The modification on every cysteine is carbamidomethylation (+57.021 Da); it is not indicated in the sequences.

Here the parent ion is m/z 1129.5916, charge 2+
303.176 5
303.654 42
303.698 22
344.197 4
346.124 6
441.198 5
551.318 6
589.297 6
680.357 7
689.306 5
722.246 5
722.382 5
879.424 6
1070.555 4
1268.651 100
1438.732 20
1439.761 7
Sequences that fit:
* FTITDELGIPTYQVEGSIFK (prob. 90%)
Molecular formula: C105H160N22O33; Monoisotopic mass: 2257.1518 Da; Error: +7.5 ppm; Backbone bonds with an ion: 5 of 19; Protein match: LURP-one-related family protein (IGS65_004745, A0AAX1K5X8); Location: 17-36; Organism: Streptococcus mutans; Neutral mass: 2257.169 Da
Peak assignments: b3-H2O (344.197), int(TDE) (346.124), y5 (551.318), int(PTYQV) (589.297), y6 (680.357), b6-H2O (689.306), y9 (1070.555), y11 (1268.651), y13 (1438.732)

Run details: The sample under study is from Streptococcus mutans serotype C. Sample conditions: material: cytoplasmic membrane; medium: Terleckyj defined medium; genotype: wild type. Protein digestion was performed with trypsin. Mass spectrometer: Q Exactive HF.